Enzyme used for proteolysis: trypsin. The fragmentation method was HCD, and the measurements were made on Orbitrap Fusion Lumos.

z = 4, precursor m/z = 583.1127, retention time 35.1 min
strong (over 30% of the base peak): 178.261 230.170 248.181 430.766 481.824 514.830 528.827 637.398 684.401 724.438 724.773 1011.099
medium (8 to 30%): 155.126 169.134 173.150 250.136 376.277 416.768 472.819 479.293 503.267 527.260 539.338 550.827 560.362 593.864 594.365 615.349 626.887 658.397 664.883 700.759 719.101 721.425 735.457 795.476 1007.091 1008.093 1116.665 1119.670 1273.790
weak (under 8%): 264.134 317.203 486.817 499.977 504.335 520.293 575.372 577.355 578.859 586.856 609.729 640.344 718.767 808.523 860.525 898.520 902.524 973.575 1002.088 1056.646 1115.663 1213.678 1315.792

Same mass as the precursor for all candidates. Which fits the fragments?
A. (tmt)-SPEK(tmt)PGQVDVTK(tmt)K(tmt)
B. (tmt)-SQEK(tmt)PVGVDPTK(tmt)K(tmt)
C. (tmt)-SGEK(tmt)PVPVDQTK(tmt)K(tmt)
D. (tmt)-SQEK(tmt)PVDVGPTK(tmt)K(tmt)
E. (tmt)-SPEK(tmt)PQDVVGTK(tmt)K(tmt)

C

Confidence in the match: 99%
Interpreted peaks: 230.170 tag ion; 317.203 b1+; 376.277 y1+; 430.766 b4++; 472.819 y4-H2O++; 479.293 b5++; 481.824 y4++; 503.267 b3+; 528.827 b6++; 539.338 y5++; 577.355 b7++; 578.859 precursor-NH3++++; 609.729 y10+++; 626.887 b8++; 637.398 y7++; 684.401 b9++; 735.457 y9++; 860.525 b4+; 898.520 internal PVDQTK(tmt); 1056.646 b6+; 1273.790 y7+